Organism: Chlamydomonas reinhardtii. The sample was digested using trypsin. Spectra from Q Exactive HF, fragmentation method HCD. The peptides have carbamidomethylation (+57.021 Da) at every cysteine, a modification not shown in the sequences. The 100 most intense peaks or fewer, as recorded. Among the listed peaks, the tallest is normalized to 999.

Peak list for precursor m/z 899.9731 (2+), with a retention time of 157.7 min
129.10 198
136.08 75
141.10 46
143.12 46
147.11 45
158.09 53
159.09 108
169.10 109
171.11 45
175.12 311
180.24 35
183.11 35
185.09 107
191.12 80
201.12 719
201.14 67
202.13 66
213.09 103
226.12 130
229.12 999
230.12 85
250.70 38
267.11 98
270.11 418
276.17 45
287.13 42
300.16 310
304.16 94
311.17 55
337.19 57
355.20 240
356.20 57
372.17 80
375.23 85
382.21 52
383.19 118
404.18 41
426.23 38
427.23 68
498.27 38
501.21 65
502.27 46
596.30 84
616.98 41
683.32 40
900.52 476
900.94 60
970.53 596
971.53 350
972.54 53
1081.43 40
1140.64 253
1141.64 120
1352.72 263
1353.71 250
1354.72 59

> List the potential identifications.
  DLAFPDGLPAGLQEVTR: firm

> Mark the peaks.
internal PA-CO: 141.10
internal GL-CO: 143.12
y1-NH3: 158.09
internal PA: 169.10
internal GL: 171.11
y1: 175.12
internal PD-CO: 185.09
a2: 201.12
a2 iso1: 202.13
internal PD: 213.09
internal PAG: 226.12
b2: 229.12
b2 iso1: 230.12
internal PDG: 270.11
y2: 276.17
b3: 300.16
y3: 375.23
internal PDGL: 383.19
internal PAGLQE: 596.30
y9: 970.53
y9 iso1: 971.53
y9 iso2: 972.54
y11: 1140.64
y11 iso1: 1141.64
y13: 1352.72
y13 iso1: 1353.71
y13 iso2: 1354.72

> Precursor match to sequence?
Calculated m/z 899.9703 implies an error of +3.1 ppm.

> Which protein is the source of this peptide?
Cilia- and flagella-associated protein 91 (CFAP91, A8IH47), residues 203 to 219; it is shared, with other genes numbering 1.